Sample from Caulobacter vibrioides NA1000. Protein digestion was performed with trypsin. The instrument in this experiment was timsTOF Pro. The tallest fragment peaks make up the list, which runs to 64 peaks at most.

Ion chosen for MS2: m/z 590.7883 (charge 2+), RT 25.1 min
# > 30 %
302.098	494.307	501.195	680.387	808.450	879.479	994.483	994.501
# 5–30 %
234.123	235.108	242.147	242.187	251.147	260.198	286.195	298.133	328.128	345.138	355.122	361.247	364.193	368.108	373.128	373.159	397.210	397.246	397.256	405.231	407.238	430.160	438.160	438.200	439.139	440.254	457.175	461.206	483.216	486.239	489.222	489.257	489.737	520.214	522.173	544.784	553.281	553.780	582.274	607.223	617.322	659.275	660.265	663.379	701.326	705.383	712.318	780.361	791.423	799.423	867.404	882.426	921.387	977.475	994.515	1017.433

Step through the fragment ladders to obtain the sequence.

The neutral mass calculated from the precursor m/z 590.7883 and charge 2+ is 1179.562 Da.

With water plus a proton (19.018) as the starting point, the y ladder from the C-terminus reads:
y2 260.198: +241.180 = a mass that would fit K + L/I
y3 397.256: +137.058 = H
y4 494.307: +97.051 = P
y5 680.387: +186.080 = W
y6 808.450: +128.063 = Q
y7 879.479: +71.029 = A
y8 994.515: +115.036 = D
From: last y ion; to: whole peptide (MH+); difference: 186.05 = a mass that would fit A + D, or E + G

b ladder (N-terminus first), start = proton (1.007):
b? 302.098: +301.091 = a mass that would fit D + W
b? 373.128: +71.030 = A
b? 501.195: +128.067 = Q
b? 921.387: +420.192 = a stretch of undetermined residues
Delta (MH+ - H2O - last b): 241.17 = a mass that would fit K + L/I

These singly charged ions give only part of the sequence: <186.05>DAQWPH<241.180>.

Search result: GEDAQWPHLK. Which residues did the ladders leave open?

The gap of 186.05 is GE, calculated 186.064.
The gap of 241.180 is LK, calculated 241.179.
Peptide mass: 1179.567 Da (calculated).

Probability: 0.99
Annotated peaks: y2-18 (242.187); y2 (260.198); b3 (302.098); a4 (345.138); b4-18 (355.122); b4 (373.128); y3 (397.256); y4 (494.307); b5 (501.195); y9-18^2+ (553.281); y9-18^2+ iso1 (553.780); parent-17^2+ (582.274); y5 (680.387); y6-17 (791.423); y6 (808.450); y7 (879.479); b8 (921.387); y8-17 (977.475); y8 (994.515); b9-17 (1017.433)